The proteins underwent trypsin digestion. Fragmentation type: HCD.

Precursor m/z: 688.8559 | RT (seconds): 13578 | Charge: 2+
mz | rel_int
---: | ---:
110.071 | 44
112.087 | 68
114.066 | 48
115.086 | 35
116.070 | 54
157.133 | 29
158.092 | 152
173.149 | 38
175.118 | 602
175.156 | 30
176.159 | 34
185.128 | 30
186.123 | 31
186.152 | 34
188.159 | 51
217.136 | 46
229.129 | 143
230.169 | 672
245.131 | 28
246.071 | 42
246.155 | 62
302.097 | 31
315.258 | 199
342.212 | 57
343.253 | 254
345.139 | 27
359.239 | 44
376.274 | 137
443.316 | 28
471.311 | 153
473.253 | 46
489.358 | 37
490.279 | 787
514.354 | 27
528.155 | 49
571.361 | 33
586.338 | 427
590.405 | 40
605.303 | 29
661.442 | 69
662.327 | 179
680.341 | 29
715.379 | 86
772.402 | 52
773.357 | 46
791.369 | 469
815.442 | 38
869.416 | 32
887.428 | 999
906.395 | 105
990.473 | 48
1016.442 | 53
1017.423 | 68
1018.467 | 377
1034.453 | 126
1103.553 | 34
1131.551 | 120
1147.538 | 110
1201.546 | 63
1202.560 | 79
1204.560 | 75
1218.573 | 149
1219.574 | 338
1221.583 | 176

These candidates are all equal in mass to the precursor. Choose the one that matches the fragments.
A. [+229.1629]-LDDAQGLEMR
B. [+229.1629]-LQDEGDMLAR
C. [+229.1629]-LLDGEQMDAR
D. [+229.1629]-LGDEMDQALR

Option B: [+229.1629]-LQDEGDMLAR.

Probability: 0.99
Fragment matches:
b6	887.43
y4	490.28
intact tag	230.17
y1	175.12
y7	791.37
b3	586.34
b7	1018.47
b1	343.25
a1	315.26
y6	662.33
b2	471.31
y1-NH3	158.09
y2-NH3	229.13
y9	1034.45
b8	1131.55
y8	906.40
b4	715.38
y9-NH3	1017.42
immonium R-NH3	112.09
y2	246.16
y3-NH3	342.21
y9-H2O	1016.44
b5	772.40
a7	990.47
int(ML-CO)	217.14
y4-NH3	473.25
y7-H2O	773.36
y3	359.24
a8	1103.55
b6-H2O	869.42
int(DEG)	302.10
int(LA)	185.13
y5	605.30
int(LA-CO)	157.13
prec-NH3^2	680.34
int(ML)	245.13
a2	443.32